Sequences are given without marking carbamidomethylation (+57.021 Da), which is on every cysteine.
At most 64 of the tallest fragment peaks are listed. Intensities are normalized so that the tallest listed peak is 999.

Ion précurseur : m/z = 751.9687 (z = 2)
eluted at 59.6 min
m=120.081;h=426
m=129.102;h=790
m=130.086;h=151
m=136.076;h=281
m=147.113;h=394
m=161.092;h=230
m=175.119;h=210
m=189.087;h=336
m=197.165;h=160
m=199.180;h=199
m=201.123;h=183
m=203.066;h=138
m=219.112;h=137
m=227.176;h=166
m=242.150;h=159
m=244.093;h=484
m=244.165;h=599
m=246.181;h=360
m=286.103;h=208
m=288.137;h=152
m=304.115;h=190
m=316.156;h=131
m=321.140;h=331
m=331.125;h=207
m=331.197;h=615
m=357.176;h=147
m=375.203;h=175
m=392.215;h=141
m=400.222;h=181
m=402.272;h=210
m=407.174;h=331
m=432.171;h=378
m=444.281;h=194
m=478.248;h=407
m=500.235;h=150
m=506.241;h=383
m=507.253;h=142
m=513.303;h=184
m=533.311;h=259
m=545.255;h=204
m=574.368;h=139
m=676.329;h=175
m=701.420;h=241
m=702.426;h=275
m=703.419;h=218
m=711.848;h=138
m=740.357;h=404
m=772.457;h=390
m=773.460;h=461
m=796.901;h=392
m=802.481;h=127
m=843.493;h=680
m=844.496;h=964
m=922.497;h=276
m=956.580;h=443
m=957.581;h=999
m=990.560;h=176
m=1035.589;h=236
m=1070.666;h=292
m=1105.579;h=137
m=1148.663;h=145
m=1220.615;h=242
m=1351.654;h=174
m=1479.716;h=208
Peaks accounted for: y1 (147.113) | y4 (392.215) | y9 (922.497) | y10 (1035.589) | y11 (1148.663) | y1-H2O (129.102) | y1-NH3 (130.086) | imm(F) (120.081)
Hits: {"KLLLIGNFVLTSGK": "90%"}
Chemical formula: C71H123N17O18; Calculated monoisotopic mass: 1501.9232 Da; Precursor error: -0.2 ppm; Intensity explained: 14%; Cleavages seen: 5 of 13; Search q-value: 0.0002; Residues the ladder does not order: K1-L3, G6-L10, T11-G13

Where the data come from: Experimental condition: organism: Metallosphaera javensis; material: whole cells; treatment: none (host monoculture). The digest was prepared with trypsin. Which instrument and fragmentation? Orbitrap Exploris 480 and HCD.